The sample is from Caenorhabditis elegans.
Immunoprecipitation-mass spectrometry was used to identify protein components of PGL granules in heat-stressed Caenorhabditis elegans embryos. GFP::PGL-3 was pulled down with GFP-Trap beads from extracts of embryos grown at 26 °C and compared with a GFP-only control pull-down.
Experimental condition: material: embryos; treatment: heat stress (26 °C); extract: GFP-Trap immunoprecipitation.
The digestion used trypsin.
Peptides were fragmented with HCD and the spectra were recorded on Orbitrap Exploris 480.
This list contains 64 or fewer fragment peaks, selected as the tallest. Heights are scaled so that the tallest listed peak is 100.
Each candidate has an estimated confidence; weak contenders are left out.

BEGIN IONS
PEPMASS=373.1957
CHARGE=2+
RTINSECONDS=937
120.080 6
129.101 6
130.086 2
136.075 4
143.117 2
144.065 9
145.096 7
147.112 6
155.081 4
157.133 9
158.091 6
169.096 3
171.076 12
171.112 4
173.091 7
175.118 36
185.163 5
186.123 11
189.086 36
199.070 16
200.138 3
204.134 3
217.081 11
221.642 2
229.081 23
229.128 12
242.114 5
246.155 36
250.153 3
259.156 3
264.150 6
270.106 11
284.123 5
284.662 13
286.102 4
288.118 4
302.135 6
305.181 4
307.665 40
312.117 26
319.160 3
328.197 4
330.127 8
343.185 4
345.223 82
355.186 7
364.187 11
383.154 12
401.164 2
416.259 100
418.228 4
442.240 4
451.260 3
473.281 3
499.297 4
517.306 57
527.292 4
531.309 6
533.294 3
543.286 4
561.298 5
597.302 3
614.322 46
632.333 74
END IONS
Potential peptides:
  (ac)-ADTAVAR, high, 99%
Mods: acetylation on the N-terminus
Chemical formula: C30H52N10O12
Monoisotopic mass: 744.3766 Da
Intensity explained: 80%
Bonds covered: 6 of 6
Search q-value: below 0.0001
Source protein: Large ribosomal subunit protein eL33 (rpl-35A, P49180)
Organism: Caenorhabditis elegans
Measured neutral mass: 744.377 Da
Order not shown by the fragments: none
Peak annotations: y1 (175.12), y2 (246.16), y3 (345.22), y4 (416.26), y5 (517.31), y5^2 (259.16), y6 (632.33), b2 (229.08), b3 (330.13), b4 (401.16), y1-NH3 (158.09), y2-NH3 (229.13), y3-NH3 (328.20), y5-H2O (499.30), y5-H2O^2 (250.15), y6-H2O (614.32), y6-H2O^2 (307.67), b3-H2O (312.12), b4-H2O (383.15), a3 (302.14), precursor-H2O^2 (364.19), int. AV-CO (143.12), int. TA-CO (145.10), int. TA-H2O (155.08), int. AV (171.11), int. TA (173.09), int. DT-CO (189.09), int. DT-H2O (199.07), int. DT (217.08), int. DTA-H2O (270.11), int. DTA (288.12)